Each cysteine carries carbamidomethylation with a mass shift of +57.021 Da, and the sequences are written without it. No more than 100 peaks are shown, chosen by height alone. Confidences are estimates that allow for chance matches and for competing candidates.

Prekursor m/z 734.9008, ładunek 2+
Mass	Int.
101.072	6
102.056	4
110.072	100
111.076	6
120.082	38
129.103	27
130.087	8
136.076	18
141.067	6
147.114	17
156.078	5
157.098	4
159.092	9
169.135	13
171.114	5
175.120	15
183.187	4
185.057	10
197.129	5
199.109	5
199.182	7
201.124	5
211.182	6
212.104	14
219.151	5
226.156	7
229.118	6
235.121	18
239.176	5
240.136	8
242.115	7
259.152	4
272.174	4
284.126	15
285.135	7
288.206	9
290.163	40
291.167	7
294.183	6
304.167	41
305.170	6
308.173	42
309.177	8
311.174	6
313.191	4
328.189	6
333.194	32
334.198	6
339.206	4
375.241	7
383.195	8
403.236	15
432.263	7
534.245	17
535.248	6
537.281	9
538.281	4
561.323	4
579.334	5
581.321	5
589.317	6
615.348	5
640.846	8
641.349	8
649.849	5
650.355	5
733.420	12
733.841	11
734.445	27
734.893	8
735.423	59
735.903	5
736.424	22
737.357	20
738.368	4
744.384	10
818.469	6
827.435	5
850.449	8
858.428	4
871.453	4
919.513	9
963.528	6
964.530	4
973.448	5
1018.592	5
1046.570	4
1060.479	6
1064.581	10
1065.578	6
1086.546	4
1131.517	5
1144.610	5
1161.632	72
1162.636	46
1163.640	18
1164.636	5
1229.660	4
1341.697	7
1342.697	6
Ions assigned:
175.120 → y(1)+
537.281 → y(4)+
737.357 → y(6)+
850.449 → y(7)+
963.528 → y(8)+
1064.581 → y(9)+
1161.632 → y(10)+
581.321 → y(10)++
649.849 → y(11)++
171.114 → b(2)+
308.173 → b(3)+
1046.570 → y(9)-H2O+
1144.610 → y(10)-NH3+
640.846 → y(11)-H2O++
290.163 → b(3)-H2O+
199.109 → int(PT)
235.121 → int(HP)
101.072 → immonium Q
102.056 → immonium E
110.072 → immonium H
120.082 → immonium F
111.076 → immonium H isotope
291.167 → b(3)-H2O+ isotope
309.177 → b(3)+ isotope
538.281 → y(4)+ isotope
641.349 → y(11)-H2O++ isotope
650.355 → y(11)++ isotope
964.530 → y(8)+ isotope
1065.578 → y(9)+ isotope
1162.636 → y(10)+ isotope
1163.640 → y(10)+ 2nd isotope
1164.636 → y(10)+ 3rd isotope
Match: GIHPTLIAESFQR
Confidence: almost certain
Chemical formula: C66H105N19O19
Monoisotopic mass: 1467.7834 Da
Matched intensity: 45%

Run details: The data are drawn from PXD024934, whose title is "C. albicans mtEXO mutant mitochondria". Organism of origin: Candida albicans. Recorded for this sample: material: isolated mitochondria; extract: FASP trypsin digest. Proteolysis: trypsin. The peptide ions were fragmented by HCD; the mass spectrometer was LTQ Orbitrap Elite.